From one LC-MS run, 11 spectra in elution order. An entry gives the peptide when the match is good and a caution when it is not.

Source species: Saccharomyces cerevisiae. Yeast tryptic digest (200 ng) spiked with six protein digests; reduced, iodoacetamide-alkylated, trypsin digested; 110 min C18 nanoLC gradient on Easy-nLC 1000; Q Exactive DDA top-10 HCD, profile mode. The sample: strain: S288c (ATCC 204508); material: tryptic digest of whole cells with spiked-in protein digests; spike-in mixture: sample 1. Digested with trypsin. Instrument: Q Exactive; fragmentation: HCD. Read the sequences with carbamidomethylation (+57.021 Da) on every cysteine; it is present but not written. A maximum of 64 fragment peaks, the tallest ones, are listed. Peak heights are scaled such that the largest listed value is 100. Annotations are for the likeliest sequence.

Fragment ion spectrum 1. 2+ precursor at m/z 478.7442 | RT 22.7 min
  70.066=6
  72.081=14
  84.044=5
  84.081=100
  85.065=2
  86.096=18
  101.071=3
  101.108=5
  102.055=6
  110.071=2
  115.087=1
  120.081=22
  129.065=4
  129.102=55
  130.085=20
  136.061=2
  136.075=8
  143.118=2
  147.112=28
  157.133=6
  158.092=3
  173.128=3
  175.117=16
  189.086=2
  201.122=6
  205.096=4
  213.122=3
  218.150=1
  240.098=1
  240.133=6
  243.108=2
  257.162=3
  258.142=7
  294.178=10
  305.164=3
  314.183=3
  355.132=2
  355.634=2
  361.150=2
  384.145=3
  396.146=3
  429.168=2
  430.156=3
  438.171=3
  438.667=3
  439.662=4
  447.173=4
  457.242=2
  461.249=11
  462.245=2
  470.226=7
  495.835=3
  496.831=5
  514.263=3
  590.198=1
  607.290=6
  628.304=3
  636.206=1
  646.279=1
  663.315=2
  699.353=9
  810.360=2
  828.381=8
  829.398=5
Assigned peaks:
y(1)	147.112
y(2)	294.178
y(3)	457.242
y(4)	514.263
y(5)	628.304
y(6)	699.353
y(7)	828.381
b(2)	258.142
b(6)	663.315
b(7)	810.360
y(1)-H2O	129.102
y(1)-NH3	130.085
b(2)-H2O	240.133
b(6)-NH3	646.279
a(1)	101.108
parent-NH3++	470.226
internal ANG	243.108
imm. E-H2O	84.044
imm. K-NH3	84.081
imm. E	102.055
imm. F	120.081
imm. Y	136.075
Sequences that fit:
1. KEANGYFK (very strong, 99%)
Residues whose order the peaks leave open: none

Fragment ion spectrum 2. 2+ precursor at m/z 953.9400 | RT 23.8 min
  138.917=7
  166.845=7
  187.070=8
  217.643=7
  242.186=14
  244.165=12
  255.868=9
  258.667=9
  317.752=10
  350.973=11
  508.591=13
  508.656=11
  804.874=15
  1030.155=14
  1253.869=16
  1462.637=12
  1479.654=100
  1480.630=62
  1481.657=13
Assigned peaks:
y(2)	244.165
y(14)	1479.654
b(2)	187.070
y(14)-NH3	1462.637
Sequences that fit:
1. GEIKPSSGTNSTECQSPK (weak, 60%)
2. anything else (weak, 40%)

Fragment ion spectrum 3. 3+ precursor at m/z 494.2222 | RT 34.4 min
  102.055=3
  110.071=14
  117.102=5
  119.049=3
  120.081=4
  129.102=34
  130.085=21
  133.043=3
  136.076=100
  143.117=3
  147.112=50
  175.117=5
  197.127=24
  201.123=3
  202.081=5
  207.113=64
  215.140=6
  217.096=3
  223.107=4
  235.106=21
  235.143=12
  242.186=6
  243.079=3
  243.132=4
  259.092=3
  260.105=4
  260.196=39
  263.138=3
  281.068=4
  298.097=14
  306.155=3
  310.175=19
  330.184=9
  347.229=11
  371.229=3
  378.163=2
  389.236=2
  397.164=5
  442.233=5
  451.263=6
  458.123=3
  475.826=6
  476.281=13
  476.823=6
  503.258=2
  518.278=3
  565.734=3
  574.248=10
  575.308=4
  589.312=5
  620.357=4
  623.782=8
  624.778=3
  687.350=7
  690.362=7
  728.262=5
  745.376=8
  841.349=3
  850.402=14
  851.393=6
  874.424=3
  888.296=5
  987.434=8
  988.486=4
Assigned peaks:
y(1)	147.112
y(2)	260.196
y(3)	389.236
y(4)	518.278
y(5)	589.312
y(6)	690.362
y(7)	850.402
y(8)	987.434
y(9)++	574.248
y(10)++	623.782
b(2)	235.106
y(1)-H2O	129.102
y(1)-NH3	130.085
y(2)-H2O	242.186
y(3)-H2O	371.229
y(9)-NH3++	565.734
b(2)-H2O	217.096
a(2)	207.113
internal EI-CO	215.140
internal YV-CO	235.143
internal EI	243.132
internal EE	259.092
internal VC	260.105
internal YV	263.138
internal CH	298.097
internal VCH	397.164
internal CHC	458.123
imm. E	102.055
imm. H	110.071
imm. C(cam)	133.043
imm. Y	136.076
Sequences that fit:
1. AYVCHCTAEEIK (very strong, 99%)
Residues whose order the peaks leave open: A1-Y2

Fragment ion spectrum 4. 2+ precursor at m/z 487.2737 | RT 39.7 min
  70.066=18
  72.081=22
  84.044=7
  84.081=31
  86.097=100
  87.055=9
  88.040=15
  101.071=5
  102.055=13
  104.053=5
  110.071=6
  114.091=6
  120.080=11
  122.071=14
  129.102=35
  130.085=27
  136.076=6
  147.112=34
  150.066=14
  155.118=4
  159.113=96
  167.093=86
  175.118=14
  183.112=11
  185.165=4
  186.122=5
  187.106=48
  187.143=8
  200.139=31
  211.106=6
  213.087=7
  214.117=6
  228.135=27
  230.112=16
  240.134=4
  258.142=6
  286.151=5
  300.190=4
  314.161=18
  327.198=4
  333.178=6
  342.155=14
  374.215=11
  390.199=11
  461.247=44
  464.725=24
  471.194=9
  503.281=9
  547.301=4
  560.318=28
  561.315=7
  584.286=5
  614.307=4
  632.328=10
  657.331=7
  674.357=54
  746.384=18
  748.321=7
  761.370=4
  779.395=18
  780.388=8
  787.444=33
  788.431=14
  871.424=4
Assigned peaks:
y(1)	147.112
y(3)	390.199
y(4)	503.281
y(6)	787.444
b(2)	187.106
y(1)-H2O	129.102
y(1)-NH3	130.085
y(2)-H2O	258.142
a(2)	159.113
imm. V	72.081
imm. E-H2O	84.044
imm. K-NH3	84.081
imm. L/I	86.097
imm. N	87.055
imm. Q	101.071
imm. E	102.055
Sequences that fit:
1. SVQRLNEK (strong, 90%)
Residues whose order the peaks leave open: S1-V2, Q3-R4, N6-E7

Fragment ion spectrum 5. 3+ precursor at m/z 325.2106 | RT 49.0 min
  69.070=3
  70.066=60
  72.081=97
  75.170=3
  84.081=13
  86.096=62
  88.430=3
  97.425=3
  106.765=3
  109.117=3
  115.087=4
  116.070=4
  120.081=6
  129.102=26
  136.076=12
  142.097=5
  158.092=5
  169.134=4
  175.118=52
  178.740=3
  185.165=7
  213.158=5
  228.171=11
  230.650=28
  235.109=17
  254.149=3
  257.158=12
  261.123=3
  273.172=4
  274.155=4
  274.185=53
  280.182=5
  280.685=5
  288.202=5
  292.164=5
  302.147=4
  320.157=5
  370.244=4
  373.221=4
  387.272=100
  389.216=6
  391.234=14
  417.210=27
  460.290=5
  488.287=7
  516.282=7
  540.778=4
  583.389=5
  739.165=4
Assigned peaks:
y(1)	175.118
y(2)	274.185
y(3)	387.272
y(5)	583.389
b(2)	228.171
b(3)	391.234
b(4)	488.287
y(1)-NH3	158.092
y(2)-NH3	257.158
y(3)-NH3	370.244
b(3)-H2O	373.221
a(4)	460.290
internal VI-CO	185.165
internal VI	213.158
internal YP	261.123
internal KY	292.164
internal KYP	389.216
imm. P	70.066
imm. V	72.081
imm. K-NH3	84.081
imm. L/I	86.096
imm. Y	136.076
Sequences that fit:
1. VKYPVIVR (very strong, 98%)
Residues whose order the peaks leave open: V1-K2

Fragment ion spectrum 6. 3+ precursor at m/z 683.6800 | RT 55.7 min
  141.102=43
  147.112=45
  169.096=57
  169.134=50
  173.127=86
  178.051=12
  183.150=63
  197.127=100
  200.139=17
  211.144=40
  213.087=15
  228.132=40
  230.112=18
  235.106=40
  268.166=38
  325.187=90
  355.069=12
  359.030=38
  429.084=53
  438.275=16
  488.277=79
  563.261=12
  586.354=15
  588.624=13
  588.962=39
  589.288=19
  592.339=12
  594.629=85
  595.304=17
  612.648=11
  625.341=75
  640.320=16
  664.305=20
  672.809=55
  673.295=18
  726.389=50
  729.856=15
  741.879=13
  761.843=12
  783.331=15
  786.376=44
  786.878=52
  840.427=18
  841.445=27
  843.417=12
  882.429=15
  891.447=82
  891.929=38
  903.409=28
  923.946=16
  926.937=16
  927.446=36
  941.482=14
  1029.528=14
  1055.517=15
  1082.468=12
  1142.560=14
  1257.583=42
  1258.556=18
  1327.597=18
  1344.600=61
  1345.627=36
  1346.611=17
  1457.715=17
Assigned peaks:
y(1)	147.112
y(5)	488.277
y(6)	625.341
y(7)	726.389
y(8)	840.427
y(9)	941.482
y(10)	1055.517
y(11)	1142.560
y(12)	1257.583
y(13)	1344.600
y(13)++	672.809
y(14)	1457.715
y(15)++	786.376
y(17)++	891.447
y(17)+++	594.629
b(2)	197.127
b(3)	268.166
b(6)	592.339
y(11)-NH3++	563.261
y(13)-NH3	1327.597
y(13)-NH3++	664.305
y(17)-H2O++	882.429
a(2)	169.134
internal PA-CO	141.102
internal PA	169.096
internal PL-CO	183.150
internal LN-CO	200.139
internal PL	211.144
internal LN	228.132
internal PLN	325.187
y(15)++ isotope	786.878
Sequences that fit:
1. VPAPLNLSDSNTNTHGGNIK (very strong, 99%)
Residues whose order the peaks leave open: V1-P2, P4-L5, G16-I19

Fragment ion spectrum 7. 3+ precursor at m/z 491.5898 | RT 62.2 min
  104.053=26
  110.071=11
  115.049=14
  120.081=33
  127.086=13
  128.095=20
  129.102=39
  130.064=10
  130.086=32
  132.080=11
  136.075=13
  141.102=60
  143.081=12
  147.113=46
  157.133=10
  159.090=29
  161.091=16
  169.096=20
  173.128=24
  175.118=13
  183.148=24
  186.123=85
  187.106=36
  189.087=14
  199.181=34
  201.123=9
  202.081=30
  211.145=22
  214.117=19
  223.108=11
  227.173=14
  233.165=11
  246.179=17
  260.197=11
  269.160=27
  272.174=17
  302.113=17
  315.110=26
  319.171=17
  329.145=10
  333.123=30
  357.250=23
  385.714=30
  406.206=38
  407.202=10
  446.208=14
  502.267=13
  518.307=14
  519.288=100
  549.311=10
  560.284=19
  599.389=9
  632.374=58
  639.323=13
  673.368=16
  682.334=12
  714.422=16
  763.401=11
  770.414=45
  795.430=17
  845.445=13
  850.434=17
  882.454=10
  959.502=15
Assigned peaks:
y(1)	147.113
y(2)	260.197
y(3)	357.250
y(5)	599.389
y(6)	714.422
y(7)	845.445
y(8)	959.502
y(1)-H2O	129.102
y(1)-NH3	130.086
a(2)	272.174
imm. M	104.053
imm. W	159.090
Sequences that fit:
1. IWDVNMDNKPLK (very strong, 99%)
Residues whose order the peaks leave open: I1-V4, N8-K9

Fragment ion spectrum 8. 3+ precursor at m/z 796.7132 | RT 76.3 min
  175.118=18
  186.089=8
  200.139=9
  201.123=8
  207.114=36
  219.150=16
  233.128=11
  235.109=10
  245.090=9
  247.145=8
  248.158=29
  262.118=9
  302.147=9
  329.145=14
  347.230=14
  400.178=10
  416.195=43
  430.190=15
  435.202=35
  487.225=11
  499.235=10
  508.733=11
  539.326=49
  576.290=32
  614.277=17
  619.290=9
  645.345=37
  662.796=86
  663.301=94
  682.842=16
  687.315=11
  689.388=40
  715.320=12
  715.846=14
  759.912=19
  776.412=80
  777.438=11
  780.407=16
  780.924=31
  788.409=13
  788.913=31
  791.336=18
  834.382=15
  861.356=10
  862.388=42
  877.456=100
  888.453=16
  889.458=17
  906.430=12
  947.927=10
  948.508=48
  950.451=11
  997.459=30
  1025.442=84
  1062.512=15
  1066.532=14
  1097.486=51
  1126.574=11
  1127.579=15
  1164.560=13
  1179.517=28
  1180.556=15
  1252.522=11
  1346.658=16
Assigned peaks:
y(2)	248.158
y(3)	347.230
y(5)	576.290
y(6)	689.388
y(7)	776.412
y(8)	877.456
y(9)	948.508
b(2)	235.109
b(7)	715.320
b(8)	862.388
b(9)	1025.442
b(11)	1179.517
y(13)-NH3	1346.658
a(2)	207.114
a(9)	997.459
internal PGF	302.147
internal NDV	329.145
internal PGFN	416.195
internal SLND	430.190
Sequences that fit:
1. FSGGQTHFYPGFNATSLNDVTK (very strong, 99%)
Residues whose order the peaks leave open: F1-S2, G3-H7, P10-G11, F12-N13, N18-D19, T21-K22

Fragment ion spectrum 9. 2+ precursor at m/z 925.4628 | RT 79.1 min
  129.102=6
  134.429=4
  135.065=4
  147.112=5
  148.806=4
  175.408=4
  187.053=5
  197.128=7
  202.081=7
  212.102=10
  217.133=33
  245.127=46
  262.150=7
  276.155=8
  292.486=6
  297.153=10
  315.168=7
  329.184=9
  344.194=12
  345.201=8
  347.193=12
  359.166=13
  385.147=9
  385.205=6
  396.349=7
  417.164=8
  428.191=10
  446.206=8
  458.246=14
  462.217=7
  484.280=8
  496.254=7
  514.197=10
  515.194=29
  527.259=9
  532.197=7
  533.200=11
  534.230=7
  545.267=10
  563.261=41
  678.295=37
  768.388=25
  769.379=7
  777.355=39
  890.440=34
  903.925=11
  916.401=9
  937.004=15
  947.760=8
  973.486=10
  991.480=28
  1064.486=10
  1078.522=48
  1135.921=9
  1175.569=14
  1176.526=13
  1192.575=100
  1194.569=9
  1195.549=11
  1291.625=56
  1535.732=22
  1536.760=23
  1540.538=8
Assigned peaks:
y(1)	147.112
y(2)	276.155
y(3)	347.193
y(4)	462.217
y(5)	563.261
y(6)	678.295
y(7)	777.355
y(8)	890.440
y(9)	991.480
y(9)++	496.254
y(10)	1078.522
y(11)	1192.575
y(12)	1291.625
y(14)	1535.732
y(14)++	768.388
b(3)	315.168
y(1)-H2O	129.102
y(3)-H2O	329.184
y(5)-H2O	545.267
y(9)-H2O	973.486
b(3)-H2O	297.153
internal SN	202.081
internal NP	212.102
internal PF-CO	217.133
internal PF	245.127
internal PFV	344.194
internal TDAE	417.164
Sequences that fit:
1. ISNPFVNSTLVDTDAEK (very strong, 99%)
Residues whose order the peaks leave open: I1-N3, P4-F5

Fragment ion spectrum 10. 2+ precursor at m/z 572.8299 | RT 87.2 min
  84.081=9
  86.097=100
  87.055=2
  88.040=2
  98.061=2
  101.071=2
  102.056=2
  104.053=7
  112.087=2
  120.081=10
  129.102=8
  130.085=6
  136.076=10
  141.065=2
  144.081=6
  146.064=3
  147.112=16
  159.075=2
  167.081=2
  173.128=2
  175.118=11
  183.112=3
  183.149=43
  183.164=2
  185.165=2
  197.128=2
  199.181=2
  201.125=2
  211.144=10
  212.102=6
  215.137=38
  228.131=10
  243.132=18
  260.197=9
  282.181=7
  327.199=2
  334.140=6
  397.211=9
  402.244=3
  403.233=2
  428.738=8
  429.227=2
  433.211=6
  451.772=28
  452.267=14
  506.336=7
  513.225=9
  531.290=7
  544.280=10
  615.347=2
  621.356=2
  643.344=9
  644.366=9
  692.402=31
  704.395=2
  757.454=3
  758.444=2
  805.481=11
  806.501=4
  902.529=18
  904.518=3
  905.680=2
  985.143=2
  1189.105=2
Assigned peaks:
y(1)	147.112
y(2)	260.197
y(4)	506.336
y(5)	621.356
y(6)	692.402
y(7)	805.481
y(8)	902.529
y(8)++	451.772
b(2)	243.132
y(1)-H2O	129.102
y(1)-NH3	130.085
a(2)	215.137
internal PI-CO	183.149
internal PI	211.144
internal PIA	282.181
internal ADF	334.140
internal PIAD	397.211
internal ADFV	433.211
internal PIADF	544.280
internal PIADFV	643.344
imm. K-NH3	84.081
imm. L/I	86.097
imm. D	88.040
imm. E	102.056
imm. F	120.081
Sequences that fit:
1. IEPIADFVIK (strong, 90%)
Residues whose order the peaks leave open: I1-E2, F7-V8

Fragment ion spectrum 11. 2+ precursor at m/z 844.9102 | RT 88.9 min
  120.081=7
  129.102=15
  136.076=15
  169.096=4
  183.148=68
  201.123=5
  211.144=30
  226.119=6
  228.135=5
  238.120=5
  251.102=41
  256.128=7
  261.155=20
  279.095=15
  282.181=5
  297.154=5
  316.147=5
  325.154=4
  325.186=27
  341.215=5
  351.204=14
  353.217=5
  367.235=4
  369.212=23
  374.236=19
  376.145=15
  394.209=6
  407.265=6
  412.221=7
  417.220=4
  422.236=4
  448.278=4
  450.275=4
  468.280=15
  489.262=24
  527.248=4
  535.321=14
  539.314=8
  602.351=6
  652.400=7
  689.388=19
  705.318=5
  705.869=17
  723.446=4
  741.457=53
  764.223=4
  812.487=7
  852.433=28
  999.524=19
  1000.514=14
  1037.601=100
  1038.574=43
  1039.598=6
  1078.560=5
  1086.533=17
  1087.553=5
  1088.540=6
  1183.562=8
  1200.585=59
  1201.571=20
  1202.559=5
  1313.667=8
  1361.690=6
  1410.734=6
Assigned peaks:
y(2)	261.155
y(3)	374.236
y(4)	489.262
y(5)	602.351
y(6)	689.388
y(7)	852.433
y(8)	999.524
y(9)	1086.533
y(10)	1200.585
y(11)	1313.667
y(12)	1410.734
y(12)++	705.869
b(2)	279.095
b(3)	376.145
y(1)-H2O	129.102
y(10)-NH3	1183.562
a(2)	251.102
internal SID	316.147
internal PIN	325.186
imm. F	120.081
imm. Y	136.076
Sequences that fit:
1. DYPINSFYSIDLNK (very strong, 99%)
Residues whose order the peaks leave open: D1-Y2, N13-K14